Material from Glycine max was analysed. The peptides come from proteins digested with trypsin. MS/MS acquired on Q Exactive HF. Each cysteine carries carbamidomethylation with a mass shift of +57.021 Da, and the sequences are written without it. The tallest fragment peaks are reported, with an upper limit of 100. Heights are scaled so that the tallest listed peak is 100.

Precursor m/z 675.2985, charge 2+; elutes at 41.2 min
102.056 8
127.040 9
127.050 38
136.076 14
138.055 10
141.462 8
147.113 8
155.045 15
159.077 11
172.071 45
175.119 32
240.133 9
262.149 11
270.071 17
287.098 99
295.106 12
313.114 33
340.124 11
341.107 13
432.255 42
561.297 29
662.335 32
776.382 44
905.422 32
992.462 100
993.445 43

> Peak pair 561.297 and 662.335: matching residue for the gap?
The difference is 101.038, which corresponds to threonine (T), residue mass 101.048.

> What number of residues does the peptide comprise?
It has 13 residues.

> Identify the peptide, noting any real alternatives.
GNDASENTEGLSR
Probability correct: 99%

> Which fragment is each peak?
102.056 = imm(E) | 155.045 = b2-NH3 | 159.077 = internal-AS | 172.071 = b2 | 175.119 = y1 | 262.149 = y2 | 270.071 = b3-NH3 | 287.098 = b3 | 340.124 = b4-H2O | 341.107 = b4-NH3 | 432.255 = y4 | 561.297 = y5 | 662.335 = y6 | 776.382 = y7 | 905.422 = y8 | 992.462 = y9

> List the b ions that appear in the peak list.
b2 and b3.

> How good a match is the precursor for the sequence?
Calculated m/z: 675.3000; error: -2.3 ppm.

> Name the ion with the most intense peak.
At m/z 992.462 the ion is y9, which denotes the last 9 residues (SENTEGLSR), charge 1+.

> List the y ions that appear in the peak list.
y1, y2, y4, y5, y6, y7, y8 and y9.